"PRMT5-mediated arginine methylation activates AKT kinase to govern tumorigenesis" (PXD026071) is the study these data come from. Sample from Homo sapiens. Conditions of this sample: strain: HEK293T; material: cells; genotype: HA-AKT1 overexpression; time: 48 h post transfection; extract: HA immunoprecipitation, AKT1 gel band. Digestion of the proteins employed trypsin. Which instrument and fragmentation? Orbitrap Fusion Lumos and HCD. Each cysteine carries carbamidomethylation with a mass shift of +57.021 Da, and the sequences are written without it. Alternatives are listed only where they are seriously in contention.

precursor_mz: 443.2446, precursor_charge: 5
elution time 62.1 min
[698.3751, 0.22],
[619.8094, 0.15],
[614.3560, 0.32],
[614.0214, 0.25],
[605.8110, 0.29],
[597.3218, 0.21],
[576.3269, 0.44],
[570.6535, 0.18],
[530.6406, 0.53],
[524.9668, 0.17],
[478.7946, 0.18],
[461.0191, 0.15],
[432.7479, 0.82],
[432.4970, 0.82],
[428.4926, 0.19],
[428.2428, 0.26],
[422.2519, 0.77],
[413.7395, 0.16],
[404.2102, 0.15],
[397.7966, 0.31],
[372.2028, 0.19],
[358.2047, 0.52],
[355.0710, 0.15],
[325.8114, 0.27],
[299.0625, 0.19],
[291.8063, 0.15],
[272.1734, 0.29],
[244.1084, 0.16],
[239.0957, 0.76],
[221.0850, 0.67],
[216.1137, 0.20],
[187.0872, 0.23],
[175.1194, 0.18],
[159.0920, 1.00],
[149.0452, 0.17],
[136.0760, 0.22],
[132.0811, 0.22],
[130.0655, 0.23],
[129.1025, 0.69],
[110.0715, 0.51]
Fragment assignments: 110.0715 is immonium H; 136.0760 is immonium Y; 159.0920 is immonium W; 175.1194 is y1; 216.1137 is int. GW-CO; 244.1084 is int. GW; 272.1734 is y2; 358.2047 is y5 2+; 413.7395 is y6-NH3 2+; 422.2519 is y6 2+; 478.7946 is y7 2+; 530.6406 is y12 3+; 576.3269 is y13 3+; 597.3218 is y4-NH3; 614.0214 is y14 3+; 614.3560 is y4; 619.8094 is b10-H2O 2+; 698.3751 is y5-NH3
Proposed peptide: EGWLHKRGEYIKTWRPR
Confidence: 99%
Modified residues: none
Monoisotopic mass: 2211.1814 Da
Mass error: +2.4 ppm
Matched intensity: 47%
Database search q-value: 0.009
Measured neutral mass: 2211.187 Da
Stretches of unproven order: E1-W3, K6-Y10, W14-R15